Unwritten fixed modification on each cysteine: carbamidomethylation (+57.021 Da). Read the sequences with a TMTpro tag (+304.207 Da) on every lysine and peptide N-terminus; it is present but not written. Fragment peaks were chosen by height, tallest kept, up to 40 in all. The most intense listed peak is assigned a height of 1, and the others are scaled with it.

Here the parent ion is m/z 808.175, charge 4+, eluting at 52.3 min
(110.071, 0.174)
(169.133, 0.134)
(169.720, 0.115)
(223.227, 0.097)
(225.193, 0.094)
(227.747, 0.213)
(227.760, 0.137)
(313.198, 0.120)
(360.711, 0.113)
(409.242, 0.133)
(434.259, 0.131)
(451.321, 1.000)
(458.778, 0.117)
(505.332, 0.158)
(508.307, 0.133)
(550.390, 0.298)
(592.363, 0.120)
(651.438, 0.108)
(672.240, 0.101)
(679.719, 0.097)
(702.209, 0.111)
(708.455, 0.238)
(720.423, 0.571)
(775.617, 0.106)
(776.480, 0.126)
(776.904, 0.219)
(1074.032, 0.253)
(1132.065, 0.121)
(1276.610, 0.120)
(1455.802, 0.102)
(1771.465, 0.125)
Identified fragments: y1 = 451.321, y2 = 550.390, y3 = 651.438, y4 = 708.455, b2 = 505.332, b3 = 592.363, b4 = 720.423, H immonium = 110.071
Ranked matches:
- LSSQPVVVESSHPYTDDTSTSGTVK: 0.90
Calculated mass: 3228.6647 Da
Backbone bonds with an ion: 7 of 24
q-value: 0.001
Protein: E3 ubiquitin-protein ligase HERC2 (HERC2, O95714)
Protein positions: 3607-3631
Neutral mass: 3228.671 Da
Order taken from the database: L1-S2, P5-S21

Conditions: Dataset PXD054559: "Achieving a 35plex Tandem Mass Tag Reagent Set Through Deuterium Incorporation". The sample originates from Homo sapiens. Recorded for this sample: material: cells. The enzyme used for digestion was trypsin. Fragmentation = HCD.